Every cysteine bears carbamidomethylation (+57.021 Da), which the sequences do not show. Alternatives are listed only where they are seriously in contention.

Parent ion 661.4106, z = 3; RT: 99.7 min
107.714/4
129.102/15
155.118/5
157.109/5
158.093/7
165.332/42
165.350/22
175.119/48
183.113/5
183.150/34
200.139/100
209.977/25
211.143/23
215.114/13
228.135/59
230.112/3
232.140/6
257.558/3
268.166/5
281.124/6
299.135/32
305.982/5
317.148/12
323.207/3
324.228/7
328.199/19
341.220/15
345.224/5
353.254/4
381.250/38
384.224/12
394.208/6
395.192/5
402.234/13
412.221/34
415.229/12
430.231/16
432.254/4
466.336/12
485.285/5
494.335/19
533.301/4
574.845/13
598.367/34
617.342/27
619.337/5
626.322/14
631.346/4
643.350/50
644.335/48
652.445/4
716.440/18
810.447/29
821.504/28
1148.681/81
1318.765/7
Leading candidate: NIIPIIGIPLKPDIPNVR (very strong)
Modified residues: none
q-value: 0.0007
Protein: Esterase, SGNH hydrolase-type (CD630_15760, Q186D1)
Residues: 96-113
Observed mass: 1981.210 Da
Peak annotations:
ion	m/z
a2	200.139
y10	1148.681
b2	228.135
y1	175.119
internal PIIG	381.250
internal IP-CO	183.150
y5	598.367
y7	810.447
y15++	821.504
internal IP	211.143
internal PIIGI	494.335
y13++	716.440
b3	341.220
y10++	574.845
internal IIP	324.228
y1-NH3	158.093
internal GIP	268.166
y4	485.285
y1-H2O	157.109
b3-H2O	323.207

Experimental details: The sample under study is from Clostridioides difficile 630. The study characterises CotL, a spore coat protein of Clostridioides difficile needed for assembly of the spore coat and exosporium. Shotgun proteomics of purified spores was used to identify spore proteins. Only one run, from strain 630 spores, is deposited here. Proteins were digested with trypsin. Instrument and fragmentation method: Q Exactive HF, HCD.